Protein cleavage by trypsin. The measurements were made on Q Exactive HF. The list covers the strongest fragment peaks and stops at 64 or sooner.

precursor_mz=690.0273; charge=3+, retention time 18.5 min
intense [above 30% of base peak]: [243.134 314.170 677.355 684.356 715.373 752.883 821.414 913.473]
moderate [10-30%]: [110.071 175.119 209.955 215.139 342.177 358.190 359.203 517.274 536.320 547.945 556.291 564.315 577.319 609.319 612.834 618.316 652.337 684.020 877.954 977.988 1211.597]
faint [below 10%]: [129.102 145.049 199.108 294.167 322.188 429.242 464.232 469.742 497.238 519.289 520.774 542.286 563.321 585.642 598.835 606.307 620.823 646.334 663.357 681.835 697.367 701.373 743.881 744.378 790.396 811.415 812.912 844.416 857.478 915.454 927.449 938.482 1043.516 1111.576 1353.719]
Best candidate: LEALHHRPAGAAEPTSAPSR, very strong
Mods: none
Molecular formula: C88H142N30O28
Calculated mass: 2067.0610 Da
Intensity explained: 85%
Backbone bonds with an ion: 15 of 19
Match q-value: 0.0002
Stretches of unproven order: P8-A9, G10-A11, S16-A17, P18-S19
What each peak is:
110.071 → imm. H
175.119 → y1
199.108 → internal-PT
215.139 → a2
243.134 → b2
294.167 → internal-HR
314.170 → b3
322.188 → internal-ALH
342.177 → y3-NH3
358.190 → y7 2+
359.203 → y3
429.242 → b7 2+
497.238 → internal-PAGAAE
517.274 → y5
536.320 → a5
564.315 → b5
577.319 → b11 2+
585.642 → y17 3+
606.307 → y13 2+
609.319 → y18 3+
612.834 → b12 2+
618.316 → y6
652.337 → y19 3+
677.355 → b13 2+
684.020 → p-H2O 3+
684.356 → y14 2+
697.367 → y7-H2O
701.373 → b6
715.373 → y7
743.881 → y15-H2O 2+
744.378 → y15-NH3 2+
752.883 → y15 2+
811.415 → b16-NH3 2+
821.414 → y16 2+
844.416 → y8
857.478 → b7
877.954 → y17 2+
913.473 → y18 2+
915.454 → y9
938.482 → b19-H2O 2+
977.988 → y19 2+
1043.516 → y11
1211.597 → y13
1353.719 → b13